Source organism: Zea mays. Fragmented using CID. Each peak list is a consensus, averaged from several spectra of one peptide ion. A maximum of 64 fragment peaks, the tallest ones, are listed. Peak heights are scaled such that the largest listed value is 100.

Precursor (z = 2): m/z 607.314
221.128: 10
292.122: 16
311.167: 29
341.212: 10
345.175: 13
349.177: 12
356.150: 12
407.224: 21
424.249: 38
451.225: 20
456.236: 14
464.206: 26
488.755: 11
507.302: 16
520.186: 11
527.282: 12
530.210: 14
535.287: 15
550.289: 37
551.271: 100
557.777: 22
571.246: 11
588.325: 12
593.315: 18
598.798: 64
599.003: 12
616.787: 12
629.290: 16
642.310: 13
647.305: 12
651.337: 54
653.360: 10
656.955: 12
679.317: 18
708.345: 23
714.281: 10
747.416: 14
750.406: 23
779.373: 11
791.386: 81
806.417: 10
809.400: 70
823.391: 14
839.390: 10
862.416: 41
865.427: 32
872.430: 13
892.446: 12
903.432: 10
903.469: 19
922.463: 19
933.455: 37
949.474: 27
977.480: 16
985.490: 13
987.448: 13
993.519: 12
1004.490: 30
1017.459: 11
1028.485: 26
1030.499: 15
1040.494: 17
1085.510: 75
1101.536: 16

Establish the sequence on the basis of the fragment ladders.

For precursor m/z 607.314 and charge 2+: neutral mass 1212.613 Da.

Beginning at water plus a proton (19.018), read the y ions from the C-terminus:
y 451.225: +432.207 = an unresolved gap
y 550.289: +99.064 = V
y 651.337: +101.048 = T
y 750.406: +99.069 = V
y 865.427: +115.021 = D
y 1028.485: +163.058 = Y
y 1085.510: +57.025 = G
End of the y ladder to MH+: 128.11 = K

From a start of one proton (1.007), the b ions read from the N-terminal end:
b 349.177: +348.170 = an unresolved gap
b 464.206: +115.029 = D

These steps get as far as KGYDVTV(432.207 Da), leaving the gaps open.

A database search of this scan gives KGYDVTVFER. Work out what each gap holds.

The gap of 432.207 is FER, calculated 432.212.
Total: 1212.614 Da calculated, 1212.613 Da from the precursor.

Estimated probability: 0.99
Peak annotations: 349.177 = b3, 451.225 = y3, 464.206 = b4, 550.289 = y4, 598.798 = prec-NH3²⁺, 651.337 = y5, 750.406 = y6, 865.427 = y7, 892.446 = b8-H2O, 1028.485 = y8, 1085.510 = y9